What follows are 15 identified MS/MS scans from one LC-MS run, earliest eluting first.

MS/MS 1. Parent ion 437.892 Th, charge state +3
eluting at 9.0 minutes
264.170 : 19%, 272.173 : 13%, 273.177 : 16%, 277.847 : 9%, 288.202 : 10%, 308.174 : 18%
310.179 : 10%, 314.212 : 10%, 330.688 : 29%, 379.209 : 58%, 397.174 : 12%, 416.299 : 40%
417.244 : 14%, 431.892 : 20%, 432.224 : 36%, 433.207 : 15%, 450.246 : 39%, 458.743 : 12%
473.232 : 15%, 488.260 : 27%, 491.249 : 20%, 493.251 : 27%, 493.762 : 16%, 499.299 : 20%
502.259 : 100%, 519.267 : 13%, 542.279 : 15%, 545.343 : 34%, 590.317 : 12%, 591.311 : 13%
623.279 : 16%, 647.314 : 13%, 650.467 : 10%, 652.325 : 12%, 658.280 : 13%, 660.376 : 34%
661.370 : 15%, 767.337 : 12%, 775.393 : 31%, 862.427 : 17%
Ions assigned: y3 416.30 | y4 545.34 | y4^2 273.18 | y5 660.38 | y5^2 330.69 | y6 775.39 | y7 862.43 | b3 308.17 | b4 379.21 | b5 450.25 | b8 767.34 | y4-18^2 264.17 | b6-18 519.27 | precursor-18^3 431.89 | precursor-17^3 432.22
Matches: {"HGIAASDDELRK": 0.99}
Backbone bonds with an ion: 7 of 11 | From protein: Periplasmic chaperone PpiD (MXAN_2644, Q1D910) | Observed mass: 1310.654 Da | Order taken from the database: H1-I3, L10-K12

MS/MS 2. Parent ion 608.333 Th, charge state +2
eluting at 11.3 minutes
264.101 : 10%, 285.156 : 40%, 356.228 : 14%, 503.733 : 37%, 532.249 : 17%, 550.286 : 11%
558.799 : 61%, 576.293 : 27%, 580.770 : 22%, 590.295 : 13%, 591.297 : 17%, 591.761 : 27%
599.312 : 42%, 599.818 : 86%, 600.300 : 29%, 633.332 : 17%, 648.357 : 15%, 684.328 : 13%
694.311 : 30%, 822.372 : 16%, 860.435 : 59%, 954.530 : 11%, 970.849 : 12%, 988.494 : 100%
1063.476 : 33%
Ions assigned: y6 648.36 | y8 860.44 | y10 988.49 | y11^2 558.80 | b4 356.23 | b10 954.53 | y11-17^2 550.29 | precursor-17^2 599.82
Matches: {"VKGAPDTATLDK": 0.90}
Backbone bonds with an ion: 5 of 11 | From protein: Pseudouridine synthase (rluB, Q1D5Q2) | Observed mass: 1214.651 Da | Order taken from the database: G3-A4, P5-D6, T7-L10, D11-K12

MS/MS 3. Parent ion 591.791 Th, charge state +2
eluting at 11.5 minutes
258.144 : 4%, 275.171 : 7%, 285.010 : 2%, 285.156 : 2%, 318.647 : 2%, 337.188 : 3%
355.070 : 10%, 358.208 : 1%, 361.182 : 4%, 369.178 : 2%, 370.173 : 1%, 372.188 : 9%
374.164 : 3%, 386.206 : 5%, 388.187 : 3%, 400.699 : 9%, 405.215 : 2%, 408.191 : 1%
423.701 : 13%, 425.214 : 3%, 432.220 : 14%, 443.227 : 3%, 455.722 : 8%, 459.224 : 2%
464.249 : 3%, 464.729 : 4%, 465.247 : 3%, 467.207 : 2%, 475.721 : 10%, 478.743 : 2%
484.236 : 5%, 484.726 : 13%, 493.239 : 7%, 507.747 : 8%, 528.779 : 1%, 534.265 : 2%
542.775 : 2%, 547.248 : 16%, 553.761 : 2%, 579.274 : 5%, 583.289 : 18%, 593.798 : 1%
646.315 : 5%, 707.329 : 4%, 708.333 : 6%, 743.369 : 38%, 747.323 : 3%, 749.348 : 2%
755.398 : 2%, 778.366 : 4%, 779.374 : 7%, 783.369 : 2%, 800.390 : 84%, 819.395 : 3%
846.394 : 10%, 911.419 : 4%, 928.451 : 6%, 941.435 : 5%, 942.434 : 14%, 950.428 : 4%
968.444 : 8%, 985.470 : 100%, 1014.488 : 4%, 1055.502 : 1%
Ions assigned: y4 464.25 | y5 579.27 | y6 707.33 | y7 778.37 | y8 941.44 | b3 405.22 | b3-17 388.19 | b4-17 459.22 | precursor-17^2 583.29
Matches: {"QLYAQDTTSR": 0.90}
Backbone bonds with an ion: 5 of 9 | From protein: Polyketide synthase type I (MXAN_4526, Q1D3S9) | Observed mass: 1181.567 Da | Order taken from the database: Q1-L2, T7-R10

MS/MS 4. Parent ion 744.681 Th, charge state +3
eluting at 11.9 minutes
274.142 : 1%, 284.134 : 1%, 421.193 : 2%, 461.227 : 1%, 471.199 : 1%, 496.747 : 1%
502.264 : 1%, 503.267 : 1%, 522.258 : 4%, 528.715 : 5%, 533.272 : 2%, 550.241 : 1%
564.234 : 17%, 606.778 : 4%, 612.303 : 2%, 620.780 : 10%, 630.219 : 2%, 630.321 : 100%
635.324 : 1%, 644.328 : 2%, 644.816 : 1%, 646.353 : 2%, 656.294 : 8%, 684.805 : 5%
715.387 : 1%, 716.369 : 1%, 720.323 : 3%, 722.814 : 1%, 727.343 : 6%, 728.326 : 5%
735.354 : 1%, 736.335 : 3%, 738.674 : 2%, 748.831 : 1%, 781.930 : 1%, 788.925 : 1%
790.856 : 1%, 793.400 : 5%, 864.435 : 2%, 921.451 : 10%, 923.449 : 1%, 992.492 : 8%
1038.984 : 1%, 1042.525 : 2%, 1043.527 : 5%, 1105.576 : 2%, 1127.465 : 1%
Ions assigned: y3 284.13 | y4 421.19 | y6 635.32 | y8 793.40 | y9 864.44 | y10 921.45 | y10^2 461.23 | y11 992.49 | y11^2 496.75 | y12 1105.58 | b9^2 471.20 | b10^2 528.72 | b11 1127.47 | b11^2 564.23 | b12^2 620.78 | b13^2 656.29 | b14^2 684.81 | b15^2 720.32 | b16^2 748.83 | b22^2 1038.98 | b17-17^2 790.86 | precursor-18^3 738.67
Matches: {"HAAHQHGSDDALAGAGTLTHGAH": 0.99}
Backbone bonds with an ion: 12 of 22 | From protein: Oxidoredutase membrane subunit, NrfD family (MXAN_6080, Q1CZF8) | Observed mass: 2231.021 Da | Order taken from the database: H1-D9, L18-T19, G21-A22

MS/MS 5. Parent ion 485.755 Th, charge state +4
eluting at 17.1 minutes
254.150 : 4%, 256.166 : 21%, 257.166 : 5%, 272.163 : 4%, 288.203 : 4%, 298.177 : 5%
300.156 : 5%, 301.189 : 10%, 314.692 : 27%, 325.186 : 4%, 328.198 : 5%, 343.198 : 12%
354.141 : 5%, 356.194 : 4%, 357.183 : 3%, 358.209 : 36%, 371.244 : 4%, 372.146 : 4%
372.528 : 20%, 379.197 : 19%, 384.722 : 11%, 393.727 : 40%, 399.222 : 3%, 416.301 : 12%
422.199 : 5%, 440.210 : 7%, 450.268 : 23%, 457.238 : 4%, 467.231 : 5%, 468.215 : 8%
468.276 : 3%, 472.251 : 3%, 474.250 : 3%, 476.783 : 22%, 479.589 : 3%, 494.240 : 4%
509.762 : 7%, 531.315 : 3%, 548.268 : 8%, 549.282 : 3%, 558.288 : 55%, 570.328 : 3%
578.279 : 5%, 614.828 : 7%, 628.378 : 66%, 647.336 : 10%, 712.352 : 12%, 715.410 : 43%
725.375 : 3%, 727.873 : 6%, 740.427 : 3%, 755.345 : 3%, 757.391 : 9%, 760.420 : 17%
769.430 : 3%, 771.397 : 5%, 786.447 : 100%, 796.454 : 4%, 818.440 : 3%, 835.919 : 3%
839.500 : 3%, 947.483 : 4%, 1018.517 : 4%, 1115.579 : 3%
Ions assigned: y6 818.44 | y7 947.48 | y7^2 474.25 | y8 1018.52 | y8^2 509.76 | y9 1115.58 | y9^2 558.29 | y9^3 372.53 | y10^2 614.83 | y12^2 727.87 | y13^2 771.40 | y14^2 835.92 | b4 399.22 | b7 712.35 | y9-18^2 549.28 | precursor^3 647.34
Matches: {"VGLESPELPAEKEEREK": 0.99}
Backbone bonds with an ion: 8 of 16 | From protein: Carbamoyl phosphate synthase large chain (carB, Q1D6Y8) | Observed mass: 1938.991 Da | Order taken from the database: V1-L3, P6-E7, K12-K17

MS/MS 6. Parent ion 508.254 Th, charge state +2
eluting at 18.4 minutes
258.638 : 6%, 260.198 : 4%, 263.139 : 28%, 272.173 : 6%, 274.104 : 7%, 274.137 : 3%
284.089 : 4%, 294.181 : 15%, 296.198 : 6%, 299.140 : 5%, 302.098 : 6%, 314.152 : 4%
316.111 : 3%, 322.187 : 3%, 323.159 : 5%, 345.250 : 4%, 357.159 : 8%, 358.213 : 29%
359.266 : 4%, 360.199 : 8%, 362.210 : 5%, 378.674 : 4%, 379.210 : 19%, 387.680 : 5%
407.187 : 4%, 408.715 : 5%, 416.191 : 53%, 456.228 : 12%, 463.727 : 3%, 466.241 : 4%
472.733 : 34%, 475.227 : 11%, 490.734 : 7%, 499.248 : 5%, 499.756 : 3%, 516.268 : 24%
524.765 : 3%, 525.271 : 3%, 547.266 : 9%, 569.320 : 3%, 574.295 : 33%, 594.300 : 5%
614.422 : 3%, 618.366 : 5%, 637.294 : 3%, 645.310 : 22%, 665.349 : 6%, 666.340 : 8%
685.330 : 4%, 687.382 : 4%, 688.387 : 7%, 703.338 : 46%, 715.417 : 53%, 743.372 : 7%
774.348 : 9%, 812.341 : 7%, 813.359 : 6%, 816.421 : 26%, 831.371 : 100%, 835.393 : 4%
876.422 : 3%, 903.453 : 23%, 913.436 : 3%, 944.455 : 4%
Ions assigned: y2 322.19 | y3 379.21 | b4 407.19 | b6 637.29 | precursor-18^2 499.25
Matches: {"TFASMVGFR": 0.85, "anything else": 0.15}
Backbone bonds with an ion: 3 of 8 | From protein: DUF2071 domain-containing protein (MXAN_2622, Q1D932) | Observed mass: 1014.493 Da | Order taken from the database: T1-S4, M5-V6, F8-R9

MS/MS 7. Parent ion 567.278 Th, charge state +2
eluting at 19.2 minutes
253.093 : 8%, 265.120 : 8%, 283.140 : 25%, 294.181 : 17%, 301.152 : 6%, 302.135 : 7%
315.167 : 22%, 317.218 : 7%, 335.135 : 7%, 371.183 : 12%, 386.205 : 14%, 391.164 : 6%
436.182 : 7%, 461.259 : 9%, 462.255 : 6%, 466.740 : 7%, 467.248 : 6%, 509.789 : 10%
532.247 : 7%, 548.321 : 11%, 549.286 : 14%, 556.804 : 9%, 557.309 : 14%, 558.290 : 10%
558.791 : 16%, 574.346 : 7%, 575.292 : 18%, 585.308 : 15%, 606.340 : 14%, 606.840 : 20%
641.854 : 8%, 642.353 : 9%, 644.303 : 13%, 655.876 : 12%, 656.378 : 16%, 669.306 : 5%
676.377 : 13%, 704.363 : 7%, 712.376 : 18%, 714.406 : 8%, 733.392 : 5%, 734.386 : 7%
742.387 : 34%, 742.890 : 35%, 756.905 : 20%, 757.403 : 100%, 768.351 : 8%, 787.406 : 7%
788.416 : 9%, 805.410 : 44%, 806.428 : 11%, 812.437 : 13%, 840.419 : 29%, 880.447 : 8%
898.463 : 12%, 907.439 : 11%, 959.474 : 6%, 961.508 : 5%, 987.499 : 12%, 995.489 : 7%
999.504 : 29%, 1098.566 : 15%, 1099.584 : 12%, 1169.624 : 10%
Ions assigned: y3 317.22 | y6 676.38 | y7 805.41 | y9 961.51 | y7-18 787.41
Matches: {"GDGVEEMVVAK": 0.90}
Backbone bonds with an ion: 4 of 10 | From protein: FHA domain/tetratricopeptide repeat protein (MXAN_3108, Q1D7R2) | Observed mass: 1132.541 Da | Order taken from the database: G1-D2, G3-V4, E6-V8, V9-K11

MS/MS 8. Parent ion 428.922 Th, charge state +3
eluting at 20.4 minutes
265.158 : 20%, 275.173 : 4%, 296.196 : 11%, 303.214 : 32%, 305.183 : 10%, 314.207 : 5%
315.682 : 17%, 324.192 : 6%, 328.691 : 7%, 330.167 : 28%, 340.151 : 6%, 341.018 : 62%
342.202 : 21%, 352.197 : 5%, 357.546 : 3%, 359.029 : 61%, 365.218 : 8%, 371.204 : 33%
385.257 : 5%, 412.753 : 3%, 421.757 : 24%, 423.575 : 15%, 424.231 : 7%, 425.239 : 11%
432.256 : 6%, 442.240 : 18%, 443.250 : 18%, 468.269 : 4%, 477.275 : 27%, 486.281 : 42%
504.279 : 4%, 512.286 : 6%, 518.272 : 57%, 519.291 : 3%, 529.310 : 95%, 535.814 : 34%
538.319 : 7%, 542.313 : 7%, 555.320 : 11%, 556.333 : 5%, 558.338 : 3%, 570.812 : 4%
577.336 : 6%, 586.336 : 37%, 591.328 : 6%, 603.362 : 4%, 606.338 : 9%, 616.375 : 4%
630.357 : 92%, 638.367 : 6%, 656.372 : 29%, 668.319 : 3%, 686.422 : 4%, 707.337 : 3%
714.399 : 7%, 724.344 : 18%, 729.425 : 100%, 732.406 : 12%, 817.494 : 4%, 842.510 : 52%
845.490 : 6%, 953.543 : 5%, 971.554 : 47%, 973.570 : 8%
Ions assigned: y2 303.21 | y3 432.26 | y4 529.31 | y4^2 265.16 | y5 630.36 | y5^2 315.68 | y6 729.43 | y6^2 365.22 | y7 842.51 | y7^2 421.76 | y8 971.55 | y8^2 486.28 | y9^2 535.81 | y9^3 357.55 | y10^2 586.34 | b3 314.21 | b4 443.25 | b5 556.33 | y4-17 512.29 | y7-18^2 412.75 | y8-18 953.54 | y8-18^2 477.28 | y10-18^2 577.34 | b3-18 296.20 | b4-18 425.24 | b5-18 538.32 | int(VEI-18) 324.19 | int(TVE) 330.17 | int(VEI) 342.20
Matches: {"LTVEIVTPEKR": 0.99}
Backbone bonds with an ion: 9 of 10 | From protein: ATP synthase epsilon chain (atpC, Q1CX38) | Observed mass: 1283.744 Da | Order taken from the database: K10-R11

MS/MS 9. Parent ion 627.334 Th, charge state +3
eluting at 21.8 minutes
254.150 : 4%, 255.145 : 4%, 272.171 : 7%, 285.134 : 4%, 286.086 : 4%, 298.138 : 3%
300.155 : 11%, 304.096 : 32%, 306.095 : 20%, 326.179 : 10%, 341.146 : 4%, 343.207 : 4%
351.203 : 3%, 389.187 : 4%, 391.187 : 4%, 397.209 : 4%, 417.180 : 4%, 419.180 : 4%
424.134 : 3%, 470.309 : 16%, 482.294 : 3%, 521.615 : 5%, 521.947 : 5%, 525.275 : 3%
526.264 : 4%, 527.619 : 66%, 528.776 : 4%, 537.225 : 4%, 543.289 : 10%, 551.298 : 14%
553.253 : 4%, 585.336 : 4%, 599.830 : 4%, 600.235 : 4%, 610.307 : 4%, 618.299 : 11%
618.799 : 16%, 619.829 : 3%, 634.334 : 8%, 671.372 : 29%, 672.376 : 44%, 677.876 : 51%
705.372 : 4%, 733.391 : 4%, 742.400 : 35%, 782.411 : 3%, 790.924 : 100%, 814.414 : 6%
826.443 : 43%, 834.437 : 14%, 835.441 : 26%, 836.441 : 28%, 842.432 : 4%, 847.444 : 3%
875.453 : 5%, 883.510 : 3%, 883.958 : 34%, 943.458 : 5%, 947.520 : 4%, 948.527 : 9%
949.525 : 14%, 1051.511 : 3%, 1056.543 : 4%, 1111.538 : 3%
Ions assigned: y2 272.17 | y4 470.31 | y5 585.34 | y7 842.43 | y9^2 543.29 | y10^2 599.83 | y12^2 677.88 | y13^2 742.40 | y14^2 790.92 | y14^3 527.62 | y15^2 826.44 | y15^3 551.30 | y16^2 883.96 | b3 300.16 | b4 397.21 | y2-17 255.15 | y11-17^2 619.83 | y13-18^2 733.39 | y14-17^2 782.41 | int(APE) 298.14
Matches: {"LDAPEVGISRQEDVVPR": 0.99}
Backbone bonds with an ion: 11 of 16 | From protein: Pyruvate carboxylase (pyc, Q1D5L2) | Observed mass: 1878.980 Da | Order taken from the database: V6-G7, S9-R10, Q11-E12, P16-R17

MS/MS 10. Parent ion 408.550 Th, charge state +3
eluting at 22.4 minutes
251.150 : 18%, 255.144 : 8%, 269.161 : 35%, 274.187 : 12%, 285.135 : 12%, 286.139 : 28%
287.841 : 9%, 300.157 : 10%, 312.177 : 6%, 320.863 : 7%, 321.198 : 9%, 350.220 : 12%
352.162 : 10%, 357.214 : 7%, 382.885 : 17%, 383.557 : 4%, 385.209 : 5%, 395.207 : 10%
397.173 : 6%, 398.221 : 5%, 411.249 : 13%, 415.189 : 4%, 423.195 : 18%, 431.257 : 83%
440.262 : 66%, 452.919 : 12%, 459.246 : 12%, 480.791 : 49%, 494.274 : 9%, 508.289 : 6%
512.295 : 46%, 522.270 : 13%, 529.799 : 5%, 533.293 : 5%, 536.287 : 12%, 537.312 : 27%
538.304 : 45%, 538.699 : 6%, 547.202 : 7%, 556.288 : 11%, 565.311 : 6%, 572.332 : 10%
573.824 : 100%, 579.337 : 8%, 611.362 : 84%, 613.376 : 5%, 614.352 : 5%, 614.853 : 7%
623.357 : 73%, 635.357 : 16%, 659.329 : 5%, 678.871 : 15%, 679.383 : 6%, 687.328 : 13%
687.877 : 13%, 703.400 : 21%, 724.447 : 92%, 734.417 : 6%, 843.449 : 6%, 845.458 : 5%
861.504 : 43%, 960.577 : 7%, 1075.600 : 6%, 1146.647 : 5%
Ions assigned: y4 440.26 | y5 537.31 | y5^2 269.16 | b2 285.14 | b3 398.22 | b5 556.29 | b6 687.33 | y2-17 255.14 | a6 659.33
Matches: {"FHLTGMPPAPR": 0.90}
Backbone bonds with an ion: 5 of 10 | From protein: Chaperone protein DnaK (dnaK, A0AAE6KSK2) | Observed mass: 1222.628 Da | Order taken from the database: F1-H2, T4-G5, P8-R11
Probably mixed in: ALAEVADVHLVTHVR, 4+, precursor 408.23. Ions: y2 274.19 | b4 385.21 | y3 411.25 | y4 512.30 | y5 611.36 | y6 724.45 | y7 861.50 | y8 960.58 | y9 1075.60

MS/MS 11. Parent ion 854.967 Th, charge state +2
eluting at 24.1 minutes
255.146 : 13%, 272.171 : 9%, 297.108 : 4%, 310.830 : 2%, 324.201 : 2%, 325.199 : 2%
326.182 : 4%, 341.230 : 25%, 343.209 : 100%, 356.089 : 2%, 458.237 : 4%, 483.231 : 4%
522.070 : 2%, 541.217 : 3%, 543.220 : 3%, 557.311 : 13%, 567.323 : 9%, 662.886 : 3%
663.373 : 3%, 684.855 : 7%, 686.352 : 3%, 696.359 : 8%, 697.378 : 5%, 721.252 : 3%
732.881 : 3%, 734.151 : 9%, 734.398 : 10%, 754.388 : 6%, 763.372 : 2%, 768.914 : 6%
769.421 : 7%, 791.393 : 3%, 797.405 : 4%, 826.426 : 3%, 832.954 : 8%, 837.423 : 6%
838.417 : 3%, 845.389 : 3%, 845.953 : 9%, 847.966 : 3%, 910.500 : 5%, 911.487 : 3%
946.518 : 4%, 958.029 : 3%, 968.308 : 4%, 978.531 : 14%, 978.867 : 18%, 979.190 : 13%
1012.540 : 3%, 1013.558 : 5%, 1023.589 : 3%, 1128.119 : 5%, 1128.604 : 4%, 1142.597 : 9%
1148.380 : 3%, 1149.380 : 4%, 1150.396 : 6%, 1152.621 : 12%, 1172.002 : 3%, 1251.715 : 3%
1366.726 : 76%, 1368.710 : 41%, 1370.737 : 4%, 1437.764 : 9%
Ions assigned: y2 272.17 | y3 343.21 | y4 458.24 | y5 557.31 | y6 686.35 | y9 1013.56 | y10 1142.60 | y12 1368.71 | y12^2 684.86 | b3 341.23 | b5 567.32 | b6 696.36 | b7 797.41 | b8 910.50 | b9 1023.59 | b10 1152.62 | b11 1251.72 | b12 1366.73 | b13 1437.76 | y2-17 255.15 | y3-18 325.20 | y3-17 326.18 | y13-17^2 754.39 | b3-17 324.20 | a7 769.42 | precursor-18^2 845.95
Matches: {"ALRPEETLIEVDAPR": 0.99}
Backbone bonds with an ion: 10 of 14 | From protein: DUF3445 domain-containing protein (MXAN_7111, Q1CWJ9) | Observed mass: 1707.919 Da | Order taken from the database: A1-R3, P4-E5, P14-R15

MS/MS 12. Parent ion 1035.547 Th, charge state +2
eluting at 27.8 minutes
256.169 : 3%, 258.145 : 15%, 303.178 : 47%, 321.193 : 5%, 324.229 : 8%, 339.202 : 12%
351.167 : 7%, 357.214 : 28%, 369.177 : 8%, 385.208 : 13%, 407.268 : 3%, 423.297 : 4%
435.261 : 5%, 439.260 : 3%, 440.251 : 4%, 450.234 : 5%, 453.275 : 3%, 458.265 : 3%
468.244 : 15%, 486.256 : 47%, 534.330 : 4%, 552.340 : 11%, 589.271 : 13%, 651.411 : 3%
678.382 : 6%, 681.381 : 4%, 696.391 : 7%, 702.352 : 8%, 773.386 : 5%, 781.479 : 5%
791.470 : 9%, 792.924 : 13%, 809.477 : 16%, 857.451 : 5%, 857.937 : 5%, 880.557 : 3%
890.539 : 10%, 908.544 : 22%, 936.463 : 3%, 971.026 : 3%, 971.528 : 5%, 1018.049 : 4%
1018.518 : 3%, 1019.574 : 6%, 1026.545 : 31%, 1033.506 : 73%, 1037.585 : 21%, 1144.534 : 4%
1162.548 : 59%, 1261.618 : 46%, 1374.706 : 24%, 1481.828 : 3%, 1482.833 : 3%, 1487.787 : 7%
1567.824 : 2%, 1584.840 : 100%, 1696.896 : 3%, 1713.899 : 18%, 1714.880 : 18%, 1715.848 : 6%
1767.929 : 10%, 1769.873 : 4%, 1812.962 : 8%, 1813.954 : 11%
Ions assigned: y2 303.18 | y5 589.27 | y6 702.35 | y7 773.39 | y8 936.46 | y9 1033.51 | y10 1162.55 | y11 1261.62 | y12 1374.71 | y13 1487.79 | y14 1584.84 | y14^2 792.92 | y15 1713.90 | y15^2 857.45 | y16 1812.96 | y17^2 971.03 | b2 258.15 | b3 357.21 | b4 486.26 | b6 696.39 | b7 809.48 | b8 908.54 | b9 1037.59 | b13 1481.83 | b16 1767.93 | y10-18 1144.53 | y14-17 1567.82 | b3-18 339.20 | b4-18 468.24 | b6-18 678.38 | b7-18 791.47 | b8-18 890.54 | b9-18 1019.57 | a4 458.27 | a7 781.48 | a8 880.56 | precursor-18^2 1026.55 | int(PLL) 324.23 | int(PLLV) 423.30 | int(EPLL) 453.28 | int(PLLVE) 552.34 | y17^2 iso1 971.53 | b13 iso1 1482.83 | y16 iso1 1813.95
Matches: {"EKVEPLLVEPYALGNDQR": 0.99}
Backbone bonds with an ion: 14 of 17 | From protein: Conserved domain protein (MXAN_3291, Q1D783) | Observed mass: 2069.079 Da | Order taken from the database: G14-D16, Q17-R18

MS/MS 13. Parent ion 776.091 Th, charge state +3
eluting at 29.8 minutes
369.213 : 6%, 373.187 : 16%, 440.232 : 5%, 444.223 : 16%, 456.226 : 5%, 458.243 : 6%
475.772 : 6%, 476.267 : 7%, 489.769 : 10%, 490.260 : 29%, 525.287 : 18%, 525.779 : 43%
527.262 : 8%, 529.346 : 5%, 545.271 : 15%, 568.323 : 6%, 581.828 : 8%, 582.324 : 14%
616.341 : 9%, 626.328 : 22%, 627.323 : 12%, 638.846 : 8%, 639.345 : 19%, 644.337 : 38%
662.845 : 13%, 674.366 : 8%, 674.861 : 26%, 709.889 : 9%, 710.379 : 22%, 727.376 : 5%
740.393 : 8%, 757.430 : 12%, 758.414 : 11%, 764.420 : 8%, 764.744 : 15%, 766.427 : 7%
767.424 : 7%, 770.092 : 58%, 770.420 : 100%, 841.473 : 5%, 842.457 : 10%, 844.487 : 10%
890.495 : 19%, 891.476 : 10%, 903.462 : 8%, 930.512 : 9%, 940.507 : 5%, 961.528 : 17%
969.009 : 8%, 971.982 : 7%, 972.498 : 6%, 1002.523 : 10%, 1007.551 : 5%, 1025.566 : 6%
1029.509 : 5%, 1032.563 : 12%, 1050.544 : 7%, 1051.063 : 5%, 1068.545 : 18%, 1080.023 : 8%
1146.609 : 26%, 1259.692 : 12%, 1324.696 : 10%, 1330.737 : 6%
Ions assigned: y9 890.50 | y10 961.53 | y11 1032.56 | y12 1146.61 | y13 1259.69 | y14 1330.74 | y19^2 930.51 | y22^2 1051.06 | b9-18 841.47 | b9-17 842.46 | b10-18^2 489.77 | b10-17^2 490.26 | b11-17 1050.54 | b11-18^2 525.29 | b11-17^2 525.78 | b12-18^2 581.83 | b12-17^2 582.32 | b13-18^2 638.85 | b13-17^2 639.35 | b14-18^2 674.37 | b14-17^2 674.86 | b15-18^2 709.89 | b15-17^2 710.38 | b16-18^2 766.43 | precursor-18^3 770.09 | precursor-17^3 770.42
Matches: {"QPAAVHALAHAINAALGNTGTTVK": 0.90}
Backbone bonds with an ion: 8 of 23 | From protein: Molybdopterin oxidoreductase, iron-sulfur binding subunit (MXAN_6079, Q1CZF9) | Observed mass: 2325.251 Da | Order taken from the database: Q1-P2, A3-V5, H6-H10, L16-K24

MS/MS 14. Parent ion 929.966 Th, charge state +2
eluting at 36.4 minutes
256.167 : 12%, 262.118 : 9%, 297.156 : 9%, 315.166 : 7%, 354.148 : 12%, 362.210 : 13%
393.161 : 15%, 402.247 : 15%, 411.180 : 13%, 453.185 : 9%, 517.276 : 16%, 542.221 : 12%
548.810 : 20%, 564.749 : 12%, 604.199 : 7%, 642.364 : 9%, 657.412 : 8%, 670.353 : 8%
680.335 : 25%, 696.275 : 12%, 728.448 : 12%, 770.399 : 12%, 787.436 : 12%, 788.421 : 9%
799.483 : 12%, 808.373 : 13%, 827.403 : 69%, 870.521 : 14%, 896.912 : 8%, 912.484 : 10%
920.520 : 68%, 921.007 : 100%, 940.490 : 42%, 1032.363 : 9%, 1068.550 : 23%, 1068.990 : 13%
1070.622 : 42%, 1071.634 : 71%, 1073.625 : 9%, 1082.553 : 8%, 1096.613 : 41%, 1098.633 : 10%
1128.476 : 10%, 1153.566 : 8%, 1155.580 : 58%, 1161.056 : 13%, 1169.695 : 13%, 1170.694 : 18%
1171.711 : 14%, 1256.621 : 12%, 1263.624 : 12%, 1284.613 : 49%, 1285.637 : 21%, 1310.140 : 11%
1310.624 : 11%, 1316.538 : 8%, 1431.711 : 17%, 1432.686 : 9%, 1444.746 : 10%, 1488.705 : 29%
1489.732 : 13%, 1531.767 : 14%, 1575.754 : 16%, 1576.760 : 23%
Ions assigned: y3 402.25 | y4 517.28 | y5 680.34 | y6 827.40 | y7 940.49 | y8 1068.55 | y9 1155.58 | y10 1284.61 | y11 1431.71 | y12 1488.71 | y13 1575.75 | int(GLSG) 315.17 | y13 iso1 1576.76
Matches: {"LGLSGFESQIFYDNLR": 0.99}
Backbone bonds with an ion: 11 of 15 | From protein: Farnesoic acid O-methyl transferase domain-containing protein (MXAN_5867, Q1D019) | Observed mass: 1857.917 Da | Order taken from the database: L1-L3, N14-R16

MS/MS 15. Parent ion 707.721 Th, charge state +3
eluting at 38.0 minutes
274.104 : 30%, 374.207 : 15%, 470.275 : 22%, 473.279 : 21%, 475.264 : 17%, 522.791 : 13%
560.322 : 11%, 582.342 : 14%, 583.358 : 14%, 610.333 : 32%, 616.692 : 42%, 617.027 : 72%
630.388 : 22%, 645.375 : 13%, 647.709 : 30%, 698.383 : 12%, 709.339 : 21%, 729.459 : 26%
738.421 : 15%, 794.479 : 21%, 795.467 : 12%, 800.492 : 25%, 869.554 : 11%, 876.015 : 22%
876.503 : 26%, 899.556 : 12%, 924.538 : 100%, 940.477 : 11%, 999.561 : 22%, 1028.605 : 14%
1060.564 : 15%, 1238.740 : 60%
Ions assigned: y7 729.46 | y8 800.49 | y9 899.56 | y10 1028.61 | y12 1238.74 | y15^2 794.48 | y16^2 876.02 | y17^2 924.54 | y17^3 616.69 | b3 274.10 | int(PYL) 374.21 | int(PYLV) 473.28 | int(PYLVH) 610.33 | y17^3 iso1 617.03
Matches: {"SGEPYLVHPLEVAGILGELK": 0.90}
Backbone bonds with an ion: 8 of 19 | Observed mass: 2120.141 Da | Order taken from the database: S1-E3, L6-H8, P9-L10, G14-K20

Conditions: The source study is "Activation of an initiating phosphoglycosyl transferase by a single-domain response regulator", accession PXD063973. The sample was prepared from Myxococcus xanthus DK 1622. Recorded for this sample: strain: DK1622 background; material: cells. The peptides result from digestion with trypsin. Acquisition details: instrument Orbitrap Exploris 480, fragmentation HCD.